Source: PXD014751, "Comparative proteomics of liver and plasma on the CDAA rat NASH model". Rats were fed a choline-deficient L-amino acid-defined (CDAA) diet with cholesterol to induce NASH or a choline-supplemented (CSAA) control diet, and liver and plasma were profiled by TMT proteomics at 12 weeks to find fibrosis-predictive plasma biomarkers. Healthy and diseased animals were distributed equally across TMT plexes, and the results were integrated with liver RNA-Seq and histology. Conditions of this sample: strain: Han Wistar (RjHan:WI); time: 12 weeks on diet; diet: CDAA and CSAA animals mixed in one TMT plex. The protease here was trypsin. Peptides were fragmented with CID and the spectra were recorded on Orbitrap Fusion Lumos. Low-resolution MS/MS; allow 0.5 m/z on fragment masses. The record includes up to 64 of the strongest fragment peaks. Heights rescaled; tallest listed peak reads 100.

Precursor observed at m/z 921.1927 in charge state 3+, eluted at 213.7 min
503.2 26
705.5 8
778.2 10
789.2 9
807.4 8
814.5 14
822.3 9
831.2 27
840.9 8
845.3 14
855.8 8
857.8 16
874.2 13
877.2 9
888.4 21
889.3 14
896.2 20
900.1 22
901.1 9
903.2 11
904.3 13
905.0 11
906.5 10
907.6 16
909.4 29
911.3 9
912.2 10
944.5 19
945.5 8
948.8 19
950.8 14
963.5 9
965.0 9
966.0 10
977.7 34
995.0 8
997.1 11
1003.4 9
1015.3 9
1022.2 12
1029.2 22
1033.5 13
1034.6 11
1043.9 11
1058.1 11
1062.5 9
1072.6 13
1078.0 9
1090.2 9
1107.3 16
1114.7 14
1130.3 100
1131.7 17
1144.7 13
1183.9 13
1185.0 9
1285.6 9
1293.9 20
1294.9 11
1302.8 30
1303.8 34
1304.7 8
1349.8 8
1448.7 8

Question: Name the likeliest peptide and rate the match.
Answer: [Acetyl]-STFRLALIQLQVSSIK[TMT6plex]SDNITR (99%)

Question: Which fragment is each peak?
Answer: 503.2 [y4+] | 705.5 [y6+] | 1062.5 [y7+] | 1349.8 [y10+] | 1448.7 [y11+] | 789.2 [y12++] | 845.3 [y13++] | 909.4 [y14++] | 966.0 [y15++] | 1058.1 [y17++] | 1114.7 [y18++] | 944.5 [b8+] | 1029.2 [b16++] | 1130.3 [b18++] | 1072.6 [b9+ or b17++] | 945.5 [b8+ M+1]

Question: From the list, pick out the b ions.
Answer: b8, b16 and b18.

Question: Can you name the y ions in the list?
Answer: y4, y6, y7, y10, y11, y12, y13, y14, y15, y17 and y18.